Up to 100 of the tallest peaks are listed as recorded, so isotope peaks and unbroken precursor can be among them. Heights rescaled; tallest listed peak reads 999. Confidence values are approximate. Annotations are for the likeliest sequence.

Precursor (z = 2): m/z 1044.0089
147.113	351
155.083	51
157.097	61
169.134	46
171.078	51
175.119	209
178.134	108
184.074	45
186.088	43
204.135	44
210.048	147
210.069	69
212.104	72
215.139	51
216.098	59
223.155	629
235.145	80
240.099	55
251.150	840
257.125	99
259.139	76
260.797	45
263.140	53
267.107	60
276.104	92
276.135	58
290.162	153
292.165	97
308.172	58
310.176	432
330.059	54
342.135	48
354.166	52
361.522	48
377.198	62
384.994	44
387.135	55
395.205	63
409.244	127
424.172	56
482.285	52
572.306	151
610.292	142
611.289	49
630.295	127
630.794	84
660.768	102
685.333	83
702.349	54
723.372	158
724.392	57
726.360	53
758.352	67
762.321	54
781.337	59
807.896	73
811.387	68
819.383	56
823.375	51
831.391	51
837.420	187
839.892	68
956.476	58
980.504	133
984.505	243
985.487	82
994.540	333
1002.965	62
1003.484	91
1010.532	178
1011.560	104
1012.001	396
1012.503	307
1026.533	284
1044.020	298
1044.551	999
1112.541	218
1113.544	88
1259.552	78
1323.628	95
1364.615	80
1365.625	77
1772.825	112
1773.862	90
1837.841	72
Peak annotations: 147.113 y1, 216.098 TN internal, 223.155 a2, 235.145 YV-CO internal, 251.150 b2, 257.125 QQ internal, 263.140 YV internal, 276.104 QM(+15.99) internal, 276.135 FQ internal, 290.162 b3-H2O, 292.165 y2-H2O, 308.172 b3, 310.176 y2, 377.198 b4-H2O, 395.205 b4, 409.244 y3, 572.306 y4, 610.292 b6, 630.295 b11++, 630.794 b11++ isotope, 723.372 b7, 758.352 b13++, 811.387 y6-NH3, 837.420 b8, 839.892 b14++, 984.505 b9, 1012.001 p-CH4SO++, 1012.503 p-CH4SO++ isotope, 1112.541 b10, 1113.544 b10 isotope, 1364.615 y10, 1365.625 y10 isotope
Peptide: HLGSTNLNFQM(+15.99)QQYVYK (0.99)
Chemical formula: C93H139N25O28S
Monoisotopic mass: 2085.9942 Da
Error: +4.3 ppm
Explained intensity: 51%
Bonds covered: 13 of 16
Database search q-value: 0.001
From protein: Small ribosomal subunit protein uS2 (rps-0, P46769)
Position in protein: 24-40
Organism: Caenorhabditis elegans
Termini: one end was not made by the enzyme

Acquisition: The study covers Caenorhabditis elegans and Homo sapiens. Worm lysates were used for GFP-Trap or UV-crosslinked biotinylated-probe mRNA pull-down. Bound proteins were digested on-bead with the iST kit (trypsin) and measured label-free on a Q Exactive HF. Digest: trypsin. For these measurements the instrument was Q Exactive HF and fragmentation was done by HCD.